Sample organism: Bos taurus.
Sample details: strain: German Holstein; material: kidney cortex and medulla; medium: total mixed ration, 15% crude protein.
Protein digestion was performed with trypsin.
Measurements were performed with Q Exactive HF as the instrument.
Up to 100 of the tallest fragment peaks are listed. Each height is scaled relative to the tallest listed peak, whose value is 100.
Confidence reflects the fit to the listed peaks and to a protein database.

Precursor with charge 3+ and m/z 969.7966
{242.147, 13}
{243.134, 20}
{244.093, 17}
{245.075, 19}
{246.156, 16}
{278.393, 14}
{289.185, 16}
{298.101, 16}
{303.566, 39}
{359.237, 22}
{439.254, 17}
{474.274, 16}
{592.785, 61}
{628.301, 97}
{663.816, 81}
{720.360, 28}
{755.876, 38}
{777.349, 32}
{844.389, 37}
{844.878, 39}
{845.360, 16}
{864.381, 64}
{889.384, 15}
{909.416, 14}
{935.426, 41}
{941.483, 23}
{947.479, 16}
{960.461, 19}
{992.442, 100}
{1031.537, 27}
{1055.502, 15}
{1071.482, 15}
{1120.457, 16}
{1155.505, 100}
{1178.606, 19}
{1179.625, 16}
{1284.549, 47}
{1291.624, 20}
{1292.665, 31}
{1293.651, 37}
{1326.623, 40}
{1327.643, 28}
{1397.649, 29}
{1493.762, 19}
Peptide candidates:
1. ILGPGAGEM[Oxidation]VNEAALALEYGASC[Propionamide]EDIAR 0.60
2. ILGP[Oxidation]GAGEMVNEAALALEYGASC[Propionamide]EDIAR 0.30
Observed mass: 2906.368 Da
Explained peaks (first sequence): y2 +AR (246.16) | y3 +I (359.24) | y4 +D (474.27) | y6 +C[Propionamide]E (777.35) | y7 +S (864.38) | y8 +A (935.43) | y9 +G (992.44) | y10 +Y (1155.51) | y11 +E (1284.55) | y12 +L (1397.65) | b10 (941.48) | b11 +N (1055.50) | b14 +EAA (1326.62)